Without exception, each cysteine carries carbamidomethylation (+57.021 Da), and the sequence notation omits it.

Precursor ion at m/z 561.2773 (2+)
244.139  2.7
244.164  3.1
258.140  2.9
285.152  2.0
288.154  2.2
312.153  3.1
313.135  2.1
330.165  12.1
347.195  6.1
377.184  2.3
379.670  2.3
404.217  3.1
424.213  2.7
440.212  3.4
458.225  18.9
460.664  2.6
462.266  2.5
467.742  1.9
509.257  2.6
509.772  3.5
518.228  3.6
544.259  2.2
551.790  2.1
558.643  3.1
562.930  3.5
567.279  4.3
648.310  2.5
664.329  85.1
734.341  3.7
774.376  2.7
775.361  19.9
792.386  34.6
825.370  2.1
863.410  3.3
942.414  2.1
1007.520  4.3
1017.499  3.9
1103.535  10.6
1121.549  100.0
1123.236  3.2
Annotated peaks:
404.22  y3
567.28  y4
664.33  y5
792.39  y6
330.17  b2
458.23  b3
258.14  y2-NH3
774.38  y6-H2O
775.36  y6-NH3
312.15  b2-H2O
313.14  b2-NH3
440.21  b3-H2O
1121.55  p
518.23  QPYE internal
Peptide candidates:
- DK(hib)QPYEQK (fairly high, 90%)
PTMs: hydroxyisobutyrylation on K2
Formula: C49H76N12O18
Calculated monoisotopic mass: 1120.5401 Da
Precursor error: -0.0 ppm
Share of listed intensity explained: 78%
Bond coverage: 4 of 7
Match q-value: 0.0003
Protein match: High mobility group protein B2 (Hmgb2, P30681)
Taxon: Mus musculus
Neutral mass: 1120.540 Da
Order taken from the database: D1-K2, E6-K8

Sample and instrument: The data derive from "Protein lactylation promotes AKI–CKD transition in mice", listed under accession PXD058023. Sampled organism(s): Mus musculus. Recorded for this sample: material: kidney. Cleaved with trypsin. The mass spectrometer was timsTOF Pro. Fragment m/z values are singly charged equivalents where a charge could be assigned, and as recorded otherwise.